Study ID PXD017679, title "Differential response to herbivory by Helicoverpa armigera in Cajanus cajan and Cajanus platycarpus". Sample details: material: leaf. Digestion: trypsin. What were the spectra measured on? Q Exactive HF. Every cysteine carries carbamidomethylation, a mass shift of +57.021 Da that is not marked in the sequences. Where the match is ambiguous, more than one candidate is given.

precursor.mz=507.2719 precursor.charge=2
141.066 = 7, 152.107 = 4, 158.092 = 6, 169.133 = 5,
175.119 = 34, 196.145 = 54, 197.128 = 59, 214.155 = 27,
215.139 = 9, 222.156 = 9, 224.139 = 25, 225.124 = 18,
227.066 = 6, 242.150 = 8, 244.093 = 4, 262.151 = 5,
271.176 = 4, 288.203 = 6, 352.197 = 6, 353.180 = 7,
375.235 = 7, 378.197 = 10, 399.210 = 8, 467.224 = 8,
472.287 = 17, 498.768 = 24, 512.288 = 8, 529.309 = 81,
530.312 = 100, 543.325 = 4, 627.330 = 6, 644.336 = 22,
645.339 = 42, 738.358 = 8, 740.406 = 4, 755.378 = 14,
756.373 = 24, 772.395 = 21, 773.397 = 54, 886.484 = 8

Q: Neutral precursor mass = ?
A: 1012.529 Da, which is the difference m/z − 1.00728 multiplied by 2.

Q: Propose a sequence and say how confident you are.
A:
1. QLQDGPSIR	99%

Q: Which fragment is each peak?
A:
158.092: y1-NH3
175.119: y1
214.155: a2
224.139: b2-H2O
225.124: b2-NH3
242.150: b2
244.093: int QD
271.176: y2-NH3
288.203: y2
352.197: b3-H2O
353.180: b3-NH3
375.235: y3
467.224: b4-H2O
472.287: y4
512.288: y5-NH3
529.309: y5
644.336: y6
772.395: y7

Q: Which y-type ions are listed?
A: y1, y2, y3, y4, y5, y6 and y7.

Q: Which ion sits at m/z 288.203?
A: The ion y2 gives the peak at m/z 288.203; it corresponds to the last 2 residues (IR), charge 1+.